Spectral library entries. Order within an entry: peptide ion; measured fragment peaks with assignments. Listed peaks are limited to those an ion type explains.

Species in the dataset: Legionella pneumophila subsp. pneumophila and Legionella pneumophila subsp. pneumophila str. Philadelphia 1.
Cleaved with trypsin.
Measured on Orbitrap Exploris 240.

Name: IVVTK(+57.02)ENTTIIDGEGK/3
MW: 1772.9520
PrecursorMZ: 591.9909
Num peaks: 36
129.102 13 y_1-H2O+
130.086 5 y_1-NH3+
147.113 11 y_1+
173.128 6 int. VT-CO
185.165 100 a_2+
186.124 25 y_2-H2O+
201.124 4 int. VT
204.134 29 y_2+
213.159 47 b_2+
287.170 7 int. TK(+57.02)
315.168 4 y_3-H2O+
333.178 3 y_3+
390.198 31 y_4+
416.211 3 int. TK(+57.02)E
505.225 28 y_5+
515.282 6 int. VTK(+57.02)E
600.294 3 y_6-H2O+
618.309 36 y_6+
672.839 4 y_12-NH3++
681.346 18 y_12++
722.867 4 y_13-H2O++
731.394 17 y_7+
731.873 20 y_13++
732.380 22 y_13++ 13C
772.404 6 y_14-H2O++
772.895 7 y_14-NH3++
781.407 27 y_14++
822.425 3 y_15-NH3++
830.942 7 y_15++
832.439 13 y_8+
1025.562 4 b_9-H2O+
1047.531 11 y_10+
1158.567 3 y_11-H2O+
1159.545 4 y_11-NH3+
1176.574 17 y_11+
1361.700 3 y_12+
Confidence in the match: 90%